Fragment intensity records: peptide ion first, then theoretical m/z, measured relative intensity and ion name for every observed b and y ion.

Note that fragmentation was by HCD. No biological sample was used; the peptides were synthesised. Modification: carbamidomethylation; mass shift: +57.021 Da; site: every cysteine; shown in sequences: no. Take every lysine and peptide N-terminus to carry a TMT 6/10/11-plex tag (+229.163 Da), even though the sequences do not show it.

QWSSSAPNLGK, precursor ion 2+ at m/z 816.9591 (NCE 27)
358.229 <80> <b1>
376.276 <22> <y1>
379.242 <3> <y5++>
433.297 <39> <y2>
544.308 <39> <b2>
545.309 <9> <y9++>
546.381 <18> <y3>
631.340 <22> <b3>
660.424 <3> <y4>
718.372 <15> <b4>
757.477 <100> <y5>
805.404 <28> <b5>
828.514 <22> <y6>
876.441 <60> <b6>
915.546 <16> <y7>
1002.578 <15> <y8>
1087.537 <8> <b8>
1089.610 <21> <y9>
1200.621 <8> <b9>
1257.642 <4> <b10>
1275.689 <24> <y10>

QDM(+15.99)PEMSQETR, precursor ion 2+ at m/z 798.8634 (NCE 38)
175.119 <25> <y1>
276.167 <60> <y2>
358.229 <32> <b1>
405.209 <4> <y3>
473.256 <100> <b2>
533.268 <6> <y4>
620.291 <18> <b3>
751.340 <19> <y6>
846.386 <5> <b5>
880.383 <2> <y7>
977.436 <28> <y8>
1064.459 <1> <b7>
1124.471 <3> <y9>

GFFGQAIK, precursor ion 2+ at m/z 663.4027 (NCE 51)
287.192 <100> <b1>
376.276 <39> <y1>
434.260 <64> <b2>
489.360 <13> <y2>
560.397 <7> <y3>
581.328 <31> <b3>
638.350 <32> <b4>
745.477 <3> <y5>
766.409 <32> <b5>
837.446 <5> <b6>

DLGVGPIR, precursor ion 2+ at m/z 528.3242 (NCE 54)
175.119 <67> <y1>
271.176 <14> <y5++>
288.203 <2> <y2>
345.197 <86> <b1>
385.256 <4> <y3>
442.277 <6> <y4>
458.281 <31> <b2>
515.303 <100> <b3>
541.346 <2> <y5>
598.367 <4> <y6>
614.371 <18> <b4>
671.393 <20> <b5>
711.451 <10> <y7>

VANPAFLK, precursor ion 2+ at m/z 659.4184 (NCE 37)
329.239 <92> <b1>
376.276 <81> <y1>
400.276 <72> <b2>
402.763 <3> <y5++>
489.360 <45> <y2>
514.319 <100> <b3>
611.371 <8> <b4>
636.428 <39> <y3>
682.409 <30> <b5>
707.465 <12> <y4>
804.518 <98> <y5>
829.477 <30> <b6>
918.561 <24> <y6>
942.561 <12> <b7>
989.598 <37> <y7>

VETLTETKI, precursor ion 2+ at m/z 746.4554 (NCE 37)
329.239 <99> <b1>
458.281 <100> <b2>
489.360 <43> <y2>
559.329 <78> <b3>
590.407 <76> <y3>
672.413 <69> <b4>
680.908 <65> <b8++>
719.450 <37> <y4>
773.461 <43> <b5>
820.498 <67> <y5>
902.503 <52> <b6>
933.582 <28> <y6>
1003.551 <25> <b7>
1034.630 <56> <y7>
1163.672 <57> <y8>

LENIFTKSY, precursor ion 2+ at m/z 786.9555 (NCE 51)
343.254 <57> <b1>
472.297 <90> <b2>
586.340 <100> <b3>
626.371 <8> <y3>
699.424 <18> <b4>
727.419 <6> <y4>
846.492 <8> <b5>
874.487 <4> <y5>
947.540 <1> <b6>

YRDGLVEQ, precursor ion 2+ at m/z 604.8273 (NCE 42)
147.076 <100> <y1>
276.119 <17> <y2>
361.195 <66> <b4++>
393.234 <26> <b1>
417.737 <69> <b5++>
467.271 <46> <b6++>
531.793 <75> <b7++>
721.383 <22> <b4>
816.421 <11> <y7>
834.467 <58> <b5>
933.536 <11> <b6>
1062.578 <9> <b7>

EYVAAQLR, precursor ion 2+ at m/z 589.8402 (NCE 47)
175.119 <100> <y1>
288.203 <14> <y2>
359.213 <74> <b1>
416.262 <5> <y3>
487.299 <7> <y4>
522.276 <68> <b2>
558.336 <8> <y5>
621.345 <53> <b3>
657.404 <5> <y6>
692.382 <47> <b4>
763.419 <13> <b5>
820.468 <9> <y7>
891.477 <2> <b6>

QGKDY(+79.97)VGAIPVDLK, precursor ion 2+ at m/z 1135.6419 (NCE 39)
358.229 <11> <b1>
376.276 <45> <y1>
415.250 <3> <b2>
489.360 <100> <y2>
604.387 <25> <y3>
643.831 <3> <b7++>
679.349 <14> <b8++>
735.892 <10> <b9++>
772.508 <10> <b3>
800.508 <92> <y5>
887.535 <32> <b4>
891.466 <5> <b12++>
913.592 <8> <y6>
957.031 <2> <y13++>
984.629 <3> <y7>
1041.651 <11> <y8>
1130.565 <4> <b5>
1140.719 <3> <y9>
1229.633 <5> <b6>
1286.655 <3> <b7>
1357.692 <8> <b8>
1470.776 <9> <b9>

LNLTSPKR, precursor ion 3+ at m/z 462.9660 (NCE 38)
175.119 <100> <y1>
315.218 <14> <y3++>
343.254 <25> <b1>
358.734 <8> <y4++>
409.258 <12> <y5++>
465.800 <12> <y6++>
522.822 <42> <y7++>
570.381 <60> <b3>
606.889 <54> <b7++>
671.429 <23> <b4>
716.462 <6> <y4>
758.461 <15> <b5>
817.509 <6> <y5>
930.593 <3> <y6>
1044.636 <7> <y7>

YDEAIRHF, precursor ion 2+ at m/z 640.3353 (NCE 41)
166.086 <12> <y1>
303.145 <46> <y2>
393.234 <13> <b1>
459.246 <10> <y3>
489.266 <34> <b6++>
508.260 <65> <b2>
557.796 <5> <b7++>
572.330 <4> <y4>
637.303 <69> <b3>
643.367 <14> <y5>
708.340 <100> <b4>
772.410 <36> <y6>
821.424 <39> <b5>
887.437 <12> <y7>

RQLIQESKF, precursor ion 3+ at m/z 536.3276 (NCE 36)
166.086 <29> <y1>
257.669 <7> <b2++>
314.211 <13> <b3++>
386.271 <6> <b1>
434.782 <18> <b5++>
499.303 <17> <b6++>
523.344 <20> <y2>
542.819 <8> <b7++>
610.376 <100> <y3>
627.414 <11> <b3>
739.419 <45> <y4>
867.477 <37> <y5>
997.599 <13> <b6>
1084.631 <8> <b7>

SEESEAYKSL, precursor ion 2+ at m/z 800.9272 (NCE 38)
219.134 <1> <y2>
317.202 <51> <b1>
446.245 <67> <b2>
575.287 <64> <b3>
576.392 <64> <y3>
662.319 <36> <b4>
691.864 <82> <b8++>
735.380 <40> <b9++>
739.455 <43> <y4>
791.362 <100> <b5>
810.492 <51> <y5>
862.399 <82> <b6>
939.535 <12> <y6>
1025.463 <43> <b7>
1026.567 <29> <y7>
1155.609 <17> <y8>
1284.652 <15> <y9>